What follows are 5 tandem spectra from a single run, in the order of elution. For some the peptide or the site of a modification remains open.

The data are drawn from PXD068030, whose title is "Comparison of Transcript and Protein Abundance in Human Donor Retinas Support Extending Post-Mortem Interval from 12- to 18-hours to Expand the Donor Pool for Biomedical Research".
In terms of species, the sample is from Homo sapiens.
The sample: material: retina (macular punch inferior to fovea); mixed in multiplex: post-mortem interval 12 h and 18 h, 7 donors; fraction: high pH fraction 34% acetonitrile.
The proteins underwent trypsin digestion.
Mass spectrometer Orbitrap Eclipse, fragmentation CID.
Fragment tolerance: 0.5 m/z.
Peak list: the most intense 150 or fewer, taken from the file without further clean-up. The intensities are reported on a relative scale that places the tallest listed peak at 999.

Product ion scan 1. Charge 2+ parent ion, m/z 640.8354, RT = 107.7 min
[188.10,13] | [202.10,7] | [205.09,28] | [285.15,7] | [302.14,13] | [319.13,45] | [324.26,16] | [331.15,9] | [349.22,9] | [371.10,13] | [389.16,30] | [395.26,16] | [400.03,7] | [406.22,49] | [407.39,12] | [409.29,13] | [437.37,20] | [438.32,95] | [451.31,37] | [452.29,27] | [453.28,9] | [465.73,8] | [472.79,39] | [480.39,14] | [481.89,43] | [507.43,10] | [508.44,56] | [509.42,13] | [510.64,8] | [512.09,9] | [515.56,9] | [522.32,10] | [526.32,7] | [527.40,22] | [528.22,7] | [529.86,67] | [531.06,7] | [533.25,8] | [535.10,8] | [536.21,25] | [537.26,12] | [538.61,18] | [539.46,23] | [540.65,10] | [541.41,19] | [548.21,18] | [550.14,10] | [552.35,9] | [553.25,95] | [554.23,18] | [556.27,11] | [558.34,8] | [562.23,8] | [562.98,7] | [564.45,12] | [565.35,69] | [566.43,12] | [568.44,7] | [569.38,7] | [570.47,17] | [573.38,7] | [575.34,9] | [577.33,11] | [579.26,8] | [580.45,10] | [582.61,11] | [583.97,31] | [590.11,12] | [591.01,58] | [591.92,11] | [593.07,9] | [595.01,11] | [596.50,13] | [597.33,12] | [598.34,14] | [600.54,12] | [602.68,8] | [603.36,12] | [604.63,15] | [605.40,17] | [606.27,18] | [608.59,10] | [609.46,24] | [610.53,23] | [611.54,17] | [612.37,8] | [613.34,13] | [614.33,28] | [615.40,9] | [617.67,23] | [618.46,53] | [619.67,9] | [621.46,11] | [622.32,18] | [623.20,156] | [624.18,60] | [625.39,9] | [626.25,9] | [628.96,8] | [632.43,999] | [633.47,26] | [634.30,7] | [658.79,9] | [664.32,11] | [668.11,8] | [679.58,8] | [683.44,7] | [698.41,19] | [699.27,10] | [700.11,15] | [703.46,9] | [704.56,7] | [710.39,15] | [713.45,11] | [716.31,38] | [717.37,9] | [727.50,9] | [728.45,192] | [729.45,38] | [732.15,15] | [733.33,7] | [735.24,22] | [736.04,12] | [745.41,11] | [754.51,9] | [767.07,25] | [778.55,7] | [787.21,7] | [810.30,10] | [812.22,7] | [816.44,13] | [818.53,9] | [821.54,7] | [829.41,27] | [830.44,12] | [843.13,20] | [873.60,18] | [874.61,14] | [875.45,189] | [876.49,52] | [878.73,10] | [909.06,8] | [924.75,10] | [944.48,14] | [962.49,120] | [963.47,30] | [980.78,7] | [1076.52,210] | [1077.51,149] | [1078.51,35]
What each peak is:
- 205.09: y1
- 319.13: y2
- 406.22: y3
- 553.25: y4
- 716.31: y5
- 829.41: y6
- 452.29: b1
- 565.35: b2
- 728.45: b3
- 875.45: b4
- 962.49: b5
- 1076.52: b6
- 389.16: y3-17
- 536.21: y4-17
- 407.39: y3 iso1
- 453.28: b1 iso1
- 554.23: y4 iso1
- 566.43: b2 iso1
- 717.37: y5 iso1
- 729.45: b3 iso1
- 830.44: y6 iso1
- 876.49: b4 iso1
- 963.47: b5 iso1
- 1077.51: b6 iso1
Proposed peptide: [TMTpro]-FLYFSNW - 99%
Calculated mass: 1279.6562 Da

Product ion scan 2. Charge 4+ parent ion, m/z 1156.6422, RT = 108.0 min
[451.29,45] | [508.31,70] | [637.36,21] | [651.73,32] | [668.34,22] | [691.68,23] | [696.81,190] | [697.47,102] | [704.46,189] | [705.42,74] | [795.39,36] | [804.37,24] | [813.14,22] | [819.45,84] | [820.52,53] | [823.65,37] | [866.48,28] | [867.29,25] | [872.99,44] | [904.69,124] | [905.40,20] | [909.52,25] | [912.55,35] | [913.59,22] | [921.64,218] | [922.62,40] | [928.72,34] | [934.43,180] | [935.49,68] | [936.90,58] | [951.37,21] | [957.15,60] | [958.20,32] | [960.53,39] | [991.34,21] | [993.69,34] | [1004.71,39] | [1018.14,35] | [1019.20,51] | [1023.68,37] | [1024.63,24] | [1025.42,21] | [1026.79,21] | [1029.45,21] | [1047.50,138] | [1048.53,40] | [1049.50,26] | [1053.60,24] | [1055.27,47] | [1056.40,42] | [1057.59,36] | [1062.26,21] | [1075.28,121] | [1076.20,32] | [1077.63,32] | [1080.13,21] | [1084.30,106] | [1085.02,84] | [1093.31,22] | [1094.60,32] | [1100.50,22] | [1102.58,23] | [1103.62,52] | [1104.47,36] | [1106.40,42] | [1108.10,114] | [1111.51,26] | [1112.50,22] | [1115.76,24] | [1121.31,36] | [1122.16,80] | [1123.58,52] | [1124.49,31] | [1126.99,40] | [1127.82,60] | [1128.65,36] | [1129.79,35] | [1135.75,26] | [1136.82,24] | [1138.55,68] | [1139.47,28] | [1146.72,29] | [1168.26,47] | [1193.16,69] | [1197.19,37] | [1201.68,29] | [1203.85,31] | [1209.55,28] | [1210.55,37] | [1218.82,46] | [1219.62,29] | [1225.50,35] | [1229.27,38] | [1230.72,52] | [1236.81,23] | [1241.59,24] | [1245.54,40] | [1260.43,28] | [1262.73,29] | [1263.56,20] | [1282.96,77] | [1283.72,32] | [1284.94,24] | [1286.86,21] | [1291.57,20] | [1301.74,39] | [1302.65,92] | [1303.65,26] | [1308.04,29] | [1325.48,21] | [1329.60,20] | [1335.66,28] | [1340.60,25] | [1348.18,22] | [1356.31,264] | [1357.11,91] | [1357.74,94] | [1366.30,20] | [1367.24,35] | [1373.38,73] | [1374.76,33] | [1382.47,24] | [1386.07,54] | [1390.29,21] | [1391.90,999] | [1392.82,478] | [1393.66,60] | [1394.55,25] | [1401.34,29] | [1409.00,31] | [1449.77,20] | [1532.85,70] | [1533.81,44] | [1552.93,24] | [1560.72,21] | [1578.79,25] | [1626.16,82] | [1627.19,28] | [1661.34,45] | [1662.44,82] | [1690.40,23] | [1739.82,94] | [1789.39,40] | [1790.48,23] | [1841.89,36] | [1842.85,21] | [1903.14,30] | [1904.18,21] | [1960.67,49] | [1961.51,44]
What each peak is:
- 451.29: y1
- 508.31: y2
- 704.46: y4
- 819.45: y5
- 934.43: y6
- 1047.50: y7
- 1302.65: y10
- 1841.89: y15
- 921.64: y15^2
- 804.37: b4
- 960.53: b6
- 696.81: b7^2
- 1075.28: b14^2
- 1356.31: b19^2
- 1391.90: b20^2
- 1626.16: b24^2
- 1661.34: b25^2
- 1739.82: b27^2
- 1374.76: b7-18
- 705.42: y4 iso1
- 820.52: y5 iso1
- 935.49: y6 iso1
- 1048.53: y7 iso1
- 1303.65: y10 iso1
- 1842.85: y15 iso1
Proposed peptide: [TMTpro]-VWVN[Deamidated]GVK[TMTpro]PGVVQYLGETQFAPGQWAGVVLDDPVGK[TMTpro] - 90%
Calculated mass: 4622.5359 Da

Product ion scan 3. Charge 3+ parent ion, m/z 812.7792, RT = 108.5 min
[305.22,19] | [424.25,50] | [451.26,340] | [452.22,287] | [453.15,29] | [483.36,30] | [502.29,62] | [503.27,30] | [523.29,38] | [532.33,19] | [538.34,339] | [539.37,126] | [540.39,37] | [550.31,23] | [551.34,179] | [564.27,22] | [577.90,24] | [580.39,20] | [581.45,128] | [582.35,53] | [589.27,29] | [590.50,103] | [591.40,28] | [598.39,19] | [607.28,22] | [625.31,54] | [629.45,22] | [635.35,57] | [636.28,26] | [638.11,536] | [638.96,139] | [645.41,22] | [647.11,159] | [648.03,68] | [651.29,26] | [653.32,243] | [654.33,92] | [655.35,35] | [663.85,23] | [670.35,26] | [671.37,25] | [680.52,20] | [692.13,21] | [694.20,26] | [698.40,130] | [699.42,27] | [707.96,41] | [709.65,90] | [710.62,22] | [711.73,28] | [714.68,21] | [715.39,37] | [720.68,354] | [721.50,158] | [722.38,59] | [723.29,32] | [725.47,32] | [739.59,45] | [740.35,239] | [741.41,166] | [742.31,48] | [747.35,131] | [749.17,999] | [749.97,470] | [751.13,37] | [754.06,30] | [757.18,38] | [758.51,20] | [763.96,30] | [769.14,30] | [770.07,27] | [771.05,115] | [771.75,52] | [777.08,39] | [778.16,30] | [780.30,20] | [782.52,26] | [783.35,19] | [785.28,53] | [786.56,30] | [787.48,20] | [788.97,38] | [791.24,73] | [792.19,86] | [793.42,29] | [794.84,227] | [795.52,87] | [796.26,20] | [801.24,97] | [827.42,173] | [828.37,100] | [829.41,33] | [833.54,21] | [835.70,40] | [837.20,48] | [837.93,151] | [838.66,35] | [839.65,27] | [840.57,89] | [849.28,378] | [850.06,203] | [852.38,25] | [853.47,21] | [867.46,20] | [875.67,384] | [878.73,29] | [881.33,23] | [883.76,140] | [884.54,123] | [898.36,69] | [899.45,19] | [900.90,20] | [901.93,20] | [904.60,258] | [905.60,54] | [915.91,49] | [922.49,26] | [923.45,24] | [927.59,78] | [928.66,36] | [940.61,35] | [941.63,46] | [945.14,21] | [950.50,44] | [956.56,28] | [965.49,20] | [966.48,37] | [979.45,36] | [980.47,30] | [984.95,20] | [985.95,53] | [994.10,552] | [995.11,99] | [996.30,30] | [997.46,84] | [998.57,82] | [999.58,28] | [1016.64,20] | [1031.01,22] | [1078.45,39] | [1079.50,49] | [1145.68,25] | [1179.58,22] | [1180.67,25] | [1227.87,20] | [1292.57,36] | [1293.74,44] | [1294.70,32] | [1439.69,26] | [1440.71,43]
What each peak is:
- 451.26: y1
- 538.34: y2
- 653.32: y3
- 740.35: y4
- 827.42: y5
- 997.46: y7
- 966.48: y15^2
- 852.38: b5
- 965.49: b6
- 1078.45: b7
- 1179.58: b8
- 590.50: b8^2
- 1292.57: b9
- 647.11: b9^2
- 1439.69: b10
- 720.68: b10^2
- 749.17: b11^2
- 849.28: b13^2
- 635.35: y3-18
- 922.49: y6-18
- 979.45: y7-18
- 581.45: b8-18^2
- 638.11: b9-18^2
- 539.37: y2 iso1
- 654.33: y3 iso1
- 828.37: y5 iso1
Proposed peptide: [TMTpro]-EAMTDIITLFGLSSN[Deamidated]SK[TMTpro] - 90%
Calculated mass: 2435.3115 Da

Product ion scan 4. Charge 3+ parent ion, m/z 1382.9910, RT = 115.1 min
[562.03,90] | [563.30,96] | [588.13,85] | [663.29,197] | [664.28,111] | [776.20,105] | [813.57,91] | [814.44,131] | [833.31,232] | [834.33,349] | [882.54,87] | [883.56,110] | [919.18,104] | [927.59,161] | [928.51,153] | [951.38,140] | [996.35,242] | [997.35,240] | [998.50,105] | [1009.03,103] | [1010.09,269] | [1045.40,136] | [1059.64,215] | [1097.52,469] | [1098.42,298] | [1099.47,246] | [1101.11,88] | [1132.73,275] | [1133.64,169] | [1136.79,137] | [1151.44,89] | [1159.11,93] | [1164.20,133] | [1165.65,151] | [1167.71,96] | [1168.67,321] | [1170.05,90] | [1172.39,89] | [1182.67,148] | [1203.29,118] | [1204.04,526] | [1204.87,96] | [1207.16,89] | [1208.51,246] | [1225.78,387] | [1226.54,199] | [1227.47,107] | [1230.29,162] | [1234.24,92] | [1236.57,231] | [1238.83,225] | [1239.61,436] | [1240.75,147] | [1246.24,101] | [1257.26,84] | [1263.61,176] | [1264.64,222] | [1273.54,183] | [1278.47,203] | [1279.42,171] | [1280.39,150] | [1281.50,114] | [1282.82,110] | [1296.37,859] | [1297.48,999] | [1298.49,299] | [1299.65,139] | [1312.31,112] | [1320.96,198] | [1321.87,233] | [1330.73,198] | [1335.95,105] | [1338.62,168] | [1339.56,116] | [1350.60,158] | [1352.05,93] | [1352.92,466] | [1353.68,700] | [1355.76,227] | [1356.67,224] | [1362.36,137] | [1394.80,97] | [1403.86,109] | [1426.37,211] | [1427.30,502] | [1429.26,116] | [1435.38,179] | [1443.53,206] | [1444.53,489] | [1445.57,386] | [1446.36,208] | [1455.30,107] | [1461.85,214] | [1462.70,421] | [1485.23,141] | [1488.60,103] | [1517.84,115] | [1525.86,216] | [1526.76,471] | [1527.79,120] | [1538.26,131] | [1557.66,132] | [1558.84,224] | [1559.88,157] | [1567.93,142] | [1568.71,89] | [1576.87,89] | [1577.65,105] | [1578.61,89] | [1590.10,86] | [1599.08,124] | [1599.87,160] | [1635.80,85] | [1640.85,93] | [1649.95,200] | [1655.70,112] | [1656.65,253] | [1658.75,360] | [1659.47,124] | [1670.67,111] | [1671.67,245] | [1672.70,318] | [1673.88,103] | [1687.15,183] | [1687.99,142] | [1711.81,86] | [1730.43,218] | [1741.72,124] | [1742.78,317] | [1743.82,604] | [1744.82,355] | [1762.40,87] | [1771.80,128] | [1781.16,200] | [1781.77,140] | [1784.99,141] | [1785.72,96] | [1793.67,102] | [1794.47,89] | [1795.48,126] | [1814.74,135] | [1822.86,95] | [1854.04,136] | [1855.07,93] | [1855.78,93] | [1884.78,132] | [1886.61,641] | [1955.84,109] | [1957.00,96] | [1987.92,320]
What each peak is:
- 663.29: y6
- 776.20: y7
- 833.31: y8
- 996.35: y9
- 1097.52: y10
- 1225.78: y11
- 1443.53: y13
- 1670.67: y15
- 1741.72: y16
- 1321.87: y24^2
- 1771.80: y32^2
- 1297.48: y35^3
- 1132.73: b19^2
- 1204.04: b21^2
- 1352.92: b24^2
- 1426.37: b25^2
- 1461.85: b26^2
- 1525.86: b27^2
- 1742.78: b31^2
- 1793.67: b32^2
- 1296.37: b23^2 or y12
- 664.28: y6 iso1
- 1098.42: y10 iso1
Proposed peptide: C[Carbamidomethyl]PHPLTFDVNNPLHLDYVMAAANLFAQTYGLTGSQDR - 90%
Calculated mass: 4145.9728 Da

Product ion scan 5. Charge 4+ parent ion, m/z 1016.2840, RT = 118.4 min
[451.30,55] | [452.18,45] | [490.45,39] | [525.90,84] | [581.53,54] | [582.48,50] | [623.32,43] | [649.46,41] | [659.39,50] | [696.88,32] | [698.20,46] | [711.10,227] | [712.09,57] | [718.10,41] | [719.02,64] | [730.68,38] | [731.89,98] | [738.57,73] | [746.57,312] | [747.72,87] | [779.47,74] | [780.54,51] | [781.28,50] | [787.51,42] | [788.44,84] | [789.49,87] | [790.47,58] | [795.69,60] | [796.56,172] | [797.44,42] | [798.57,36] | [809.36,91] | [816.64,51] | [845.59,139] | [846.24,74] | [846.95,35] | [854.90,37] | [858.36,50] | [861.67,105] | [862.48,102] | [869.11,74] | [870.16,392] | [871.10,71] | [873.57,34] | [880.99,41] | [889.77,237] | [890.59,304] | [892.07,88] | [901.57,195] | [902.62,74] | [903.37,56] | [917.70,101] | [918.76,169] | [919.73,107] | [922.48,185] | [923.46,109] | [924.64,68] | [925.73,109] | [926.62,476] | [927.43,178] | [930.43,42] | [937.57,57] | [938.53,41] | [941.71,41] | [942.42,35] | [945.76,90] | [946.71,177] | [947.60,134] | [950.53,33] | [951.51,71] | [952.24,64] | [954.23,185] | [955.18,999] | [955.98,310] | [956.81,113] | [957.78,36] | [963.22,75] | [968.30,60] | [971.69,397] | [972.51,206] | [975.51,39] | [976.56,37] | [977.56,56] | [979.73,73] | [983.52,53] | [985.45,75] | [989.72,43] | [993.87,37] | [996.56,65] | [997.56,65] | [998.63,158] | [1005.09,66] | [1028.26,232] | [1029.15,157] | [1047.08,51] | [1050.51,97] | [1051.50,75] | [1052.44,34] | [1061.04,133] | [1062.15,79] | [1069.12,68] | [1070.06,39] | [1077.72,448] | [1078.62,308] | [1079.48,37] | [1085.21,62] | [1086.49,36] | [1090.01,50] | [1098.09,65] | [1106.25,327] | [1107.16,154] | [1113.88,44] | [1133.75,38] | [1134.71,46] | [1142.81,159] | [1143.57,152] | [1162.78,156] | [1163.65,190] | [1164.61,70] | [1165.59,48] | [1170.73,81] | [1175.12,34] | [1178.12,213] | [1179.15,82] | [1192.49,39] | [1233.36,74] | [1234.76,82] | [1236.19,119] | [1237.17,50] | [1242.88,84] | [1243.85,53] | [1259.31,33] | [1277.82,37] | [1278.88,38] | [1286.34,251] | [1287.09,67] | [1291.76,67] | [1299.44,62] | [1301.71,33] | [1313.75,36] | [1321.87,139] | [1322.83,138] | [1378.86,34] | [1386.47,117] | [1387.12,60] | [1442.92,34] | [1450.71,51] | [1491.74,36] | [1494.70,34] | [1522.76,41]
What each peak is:
- 451.30: y1
- 788.44: y4
- 731.89: y10^2
- 796.56: y11^2
- 870.16: y12^2
- 926.62: y13^2
- 955.18: y14^2
- 1061.04: y16^2
- 1142.81: y17^2
- 1178.12: y18^2
- 1242.88: y19^2
- 1286.34: y20^2
- 1321.87: y21^2
- 1386.47: y22^2
- 809.36: b5
- 922.48: b6
- 1050.51: b8
- 1163.65: b9
- 1491.74: b12
- 746.57: b12^2
- 971.69: b16^2
- 1028.26: b17^2
- 1077.72: b18^2
- 1106.25: b19^2
- 1162.78: b20^2
- 1236.19: b21^2
- 923.46: b6 iso1
- 1051.50: b8 iso1
- 1164.61: b9 iso1
Proposed peptide: [TMTpro]-FQSAAIGALQEASEAYLVGLFEDTNLC[Carbamidomethyl]AIH[Oxidation]AK[TMTpro] - 55%